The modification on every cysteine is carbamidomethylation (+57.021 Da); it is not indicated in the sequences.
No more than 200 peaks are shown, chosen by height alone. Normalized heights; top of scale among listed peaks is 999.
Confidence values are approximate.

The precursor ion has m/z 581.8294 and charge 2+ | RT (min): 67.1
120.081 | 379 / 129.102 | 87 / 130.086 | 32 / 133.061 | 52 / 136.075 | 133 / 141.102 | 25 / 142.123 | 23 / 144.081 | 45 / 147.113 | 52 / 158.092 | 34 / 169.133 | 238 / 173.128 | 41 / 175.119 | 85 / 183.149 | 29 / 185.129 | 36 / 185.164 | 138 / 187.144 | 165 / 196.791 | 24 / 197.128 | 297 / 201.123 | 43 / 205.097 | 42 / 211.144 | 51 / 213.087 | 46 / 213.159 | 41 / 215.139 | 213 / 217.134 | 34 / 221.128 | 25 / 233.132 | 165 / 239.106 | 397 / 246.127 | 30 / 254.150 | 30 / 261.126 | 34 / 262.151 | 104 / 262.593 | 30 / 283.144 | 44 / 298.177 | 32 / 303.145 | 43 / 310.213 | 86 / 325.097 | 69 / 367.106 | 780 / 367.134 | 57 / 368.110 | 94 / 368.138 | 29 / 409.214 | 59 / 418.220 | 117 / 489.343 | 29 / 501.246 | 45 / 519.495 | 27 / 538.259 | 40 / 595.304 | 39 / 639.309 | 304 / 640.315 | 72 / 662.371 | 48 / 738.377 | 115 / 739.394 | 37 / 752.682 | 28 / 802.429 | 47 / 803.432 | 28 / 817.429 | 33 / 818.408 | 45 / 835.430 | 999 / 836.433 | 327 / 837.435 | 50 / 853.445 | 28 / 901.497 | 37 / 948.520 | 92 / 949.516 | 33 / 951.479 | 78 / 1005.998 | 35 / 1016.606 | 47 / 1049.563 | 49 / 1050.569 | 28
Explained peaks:
- 175.119: y1 +R
- 262.151: y2 +S
- 538.259: y4 +FE
- 639.309: y5 +T
- 738.377: y6 +V
- 835.430: y7 +P
- 418.220: y7 2+
- 948.520: y8 +I
- 1049.563: y9 +T
- 215.139: b2 +IT
- 901.497: b8
- 158.092: y1-NH3
- 818.408: y7-NH3
- 409.214: y7-H2O 2+
- 197.128: b2-H2O
- 310.213: b3-H2O
- 187.144: a2
- 173.128: internal VT-CO
- 183.149: internal IP-CO
- 201.123: internal VT
- 211.144: internal IP
- 298.177: internal PVT
- 120.081: imm F
- 640.315: y5 M+1
- 836.433: y7 M+1
- 837.435: y7 M+2
- 949.516: y8 M+1
- 1050.569: y9 M+1
Putative peptide: ITIPVTFESR (99%)
Mods: none | Calculated mass: 1161.6394 Da | Precursor error: +4.2 ppm | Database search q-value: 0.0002 | Source protein: Heat shock protein beta-1 (HSPB1, P04792) | Protein positions: 179-188 | Protein's organism: Homo sapiens | Observed mass: 1161.644 Da

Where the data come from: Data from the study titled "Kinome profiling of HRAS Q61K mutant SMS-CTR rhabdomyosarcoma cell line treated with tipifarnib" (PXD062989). The analysed material came from Homo sapiens. Recorded for this sample: strain: SMS-CTR; material: rhabdomyosarcoma cell line; genotype: HRAS Q61K mutant; extract: multiplexed kinase inhibitor bead enrichment. Protease: trypsin. Tandem mass spectra were obtained on Q Exactive HF by means of HCD fragmentation.